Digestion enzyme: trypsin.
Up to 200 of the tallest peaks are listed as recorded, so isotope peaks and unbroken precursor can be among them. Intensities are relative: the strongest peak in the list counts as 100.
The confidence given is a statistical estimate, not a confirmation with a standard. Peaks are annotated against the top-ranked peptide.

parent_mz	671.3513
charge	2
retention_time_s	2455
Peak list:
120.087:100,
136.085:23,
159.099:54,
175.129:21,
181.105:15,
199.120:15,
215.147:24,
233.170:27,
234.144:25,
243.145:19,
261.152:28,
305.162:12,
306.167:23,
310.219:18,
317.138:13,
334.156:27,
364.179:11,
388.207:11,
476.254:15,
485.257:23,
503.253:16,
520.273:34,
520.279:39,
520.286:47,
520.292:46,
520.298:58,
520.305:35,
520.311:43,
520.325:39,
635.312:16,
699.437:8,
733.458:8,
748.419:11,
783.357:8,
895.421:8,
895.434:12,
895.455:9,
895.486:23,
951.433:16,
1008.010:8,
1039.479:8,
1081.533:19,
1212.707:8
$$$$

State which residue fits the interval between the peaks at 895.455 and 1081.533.
The difference is 186.078, which corresponds to tryptophan (W), residue mass 186.079.

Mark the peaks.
{"520.29": "y4+", "635.31": "y5+ +D", "895.46": "y7+ +FI", "1081.53": "y8+ +W", "261.15": "b2+ +LF", "305.16": "y2-NH3+", "503.25": "y4-NH3+", "243.15": "b2-H2O+", "233.17": "a2+"}

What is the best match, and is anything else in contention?
  LFWFIDPTFR | 0.99

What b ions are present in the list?
b2.

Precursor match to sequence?
The calculated value is m/z 671.3531, and the resulting error is -2.8 ppm.